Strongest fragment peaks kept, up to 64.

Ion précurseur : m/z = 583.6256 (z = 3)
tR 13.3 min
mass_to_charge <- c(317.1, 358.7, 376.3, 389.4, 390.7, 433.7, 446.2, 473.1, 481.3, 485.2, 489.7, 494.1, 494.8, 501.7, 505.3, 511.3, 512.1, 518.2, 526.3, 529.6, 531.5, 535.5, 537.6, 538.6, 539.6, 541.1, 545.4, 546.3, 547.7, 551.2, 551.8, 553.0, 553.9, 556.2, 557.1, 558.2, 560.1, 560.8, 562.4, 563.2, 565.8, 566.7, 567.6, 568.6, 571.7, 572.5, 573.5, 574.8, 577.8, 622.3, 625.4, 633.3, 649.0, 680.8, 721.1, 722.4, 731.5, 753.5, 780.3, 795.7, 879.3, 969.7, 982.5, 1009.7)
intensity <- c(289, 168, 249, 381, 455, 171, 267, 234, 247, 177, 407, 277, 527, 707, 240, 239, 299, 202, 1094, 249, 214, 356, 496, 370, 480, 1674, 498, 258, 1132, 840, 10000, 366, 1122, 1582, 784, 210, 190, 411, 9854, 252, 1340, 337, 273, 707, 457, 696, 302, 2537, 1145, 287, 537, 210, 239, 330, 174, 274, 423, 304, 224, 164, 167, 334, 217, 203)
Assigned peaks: 389.4 y3 +TLR, 526.3 y4 +H, 625.4 y5 +V, 753.5 y6 +Q, 969.7 y8 +SE, 505.3 b2 +(tmt)-M(ox)Q, 633.3 b3 +Q, 780.3 b4 +M(ox), 562.4 b7(2+) +SEQ, 680.8 b9(2+) +VH, 553.9 b7-H2O(2+), 577.8 p-H2O(3+)
Assignment: (tmt)-M(ox)QQM(ox)SEQVHTLR
Estimated confidence: 90%
Modifications: a TMT 6/10/11-plex tag on the N-terminus, oxidation on M1 and oxidation on M4; Matched intensity: 32%; Bond coverage: 7 of 11; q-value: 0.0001; From protein: Golgin subfamily A member 2 (GOLGA2, Q08379); Location: 411-422; Residues whose order the peaks leave open: M1-Q2, S5-E6, T10-R12

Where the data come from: The biological source of the sample is Homo sapiens. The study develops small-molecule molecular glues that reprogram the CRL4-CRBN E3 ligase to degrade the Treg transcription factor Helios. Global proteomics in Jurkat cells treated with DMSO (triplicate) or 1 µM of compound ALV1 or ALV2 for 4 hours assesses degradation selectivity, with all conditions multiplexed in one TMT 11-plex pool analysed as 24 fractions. Sample details: run type: fraction series; strain: Jurkat; material: cells; health: T-cell acute lymphoblastic leukemia cell line; time: 4 hours; tmt channels: vehicle (DMSO) x3, ALV1 1 µM, ALV2 1 µM; fraction: 12. The protein sample was treated with trypsin for digestion. The fragmentation method was CID, and the measurements were made on Orbitrap Fusion Lumos. Expect fragment mass errors of up to 0.5 m/z.